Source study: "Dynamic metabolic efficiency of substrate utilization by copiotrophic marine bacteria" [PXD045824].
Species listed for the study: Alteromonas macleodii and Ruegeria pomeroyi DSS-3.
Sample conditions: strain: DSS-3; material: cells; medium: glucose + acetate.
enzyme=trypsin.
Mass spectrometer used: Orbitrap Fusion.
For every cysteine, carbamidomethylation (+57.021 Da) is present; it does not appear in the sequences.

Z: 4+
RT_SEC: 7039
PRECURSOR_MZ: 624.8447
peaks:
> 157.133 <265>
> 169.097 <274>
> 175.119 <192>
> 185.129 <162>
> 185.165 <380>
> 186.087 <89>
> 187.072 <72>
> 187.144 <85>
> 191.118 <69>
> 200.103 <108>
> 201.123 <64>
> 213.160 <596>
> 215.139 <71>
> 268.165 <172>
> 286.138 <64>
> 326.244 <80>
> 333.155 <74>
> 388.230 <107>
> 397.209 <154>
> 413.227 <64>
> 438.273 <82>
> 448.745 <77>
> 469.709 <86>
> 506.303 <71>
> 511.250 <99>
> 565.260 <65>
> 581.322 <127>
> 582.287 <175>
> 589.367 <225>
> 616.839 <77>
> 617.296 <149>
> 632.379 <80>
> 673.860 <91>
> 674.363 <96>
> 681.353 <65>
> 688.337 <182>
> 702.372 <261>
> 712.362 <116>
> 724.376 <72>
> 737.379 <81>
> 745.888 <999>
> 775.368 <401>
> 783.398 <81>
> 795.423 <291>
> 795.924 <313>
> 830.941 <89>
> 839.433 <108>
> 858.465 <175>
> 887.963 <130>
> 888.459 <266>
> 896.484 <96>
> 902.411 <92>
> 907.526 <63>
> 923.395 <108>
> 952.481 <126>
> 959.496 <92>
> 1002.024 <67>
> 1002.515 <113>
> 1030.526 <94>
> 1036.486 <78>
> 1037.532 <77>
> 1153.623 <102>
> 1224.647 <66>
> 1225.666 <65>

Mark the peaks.
y1 +R 175.119, y5 589.367, y8 +PGD 858.465, y10++ +FR 581.322, y11++ +A 616.839, y12++ +N 673.860, y13++ +G 702.372, y14++ +S 745.888, y15++ +V 795.423, y16++ +A 830.941, y17++ +N 887.963, y18++ +E 952.481, y19++ +V 1002.024, y20++ +A 1037.532, y21+++ +P 724.376, b2 +VL 213.160, b3 +I 326.244, b9 907.526, y14-NH3++ 737.379, a2 185.165, internal PA 169.097, internal NA 186.087, internal LT-CO 187.144, internal LT 215.139, internal PAV 268.165, internal GDI 286.138, internal NAF 333.155, internal PAVE 397.209, internal PAVEN 511.250, internal PAVENA 582.287, y12++ isotope 674.363, y15++ isotope 795.924, y17++ isotope 888.459

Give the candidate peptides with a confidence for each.
VLIPAVENAVSGNAFRPGDILTSR
Chance of being right: 0.99

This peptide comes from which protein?
Cytosol aminopeptidase family protein (SPO3717, Q5LM47, Ruegeria pomeroyi), residues 276 to 299.

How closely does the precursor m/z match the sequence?
The calculated m/z comes out at 624.8447, for an error of 0.0 ppm.

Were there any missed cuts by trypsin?
None.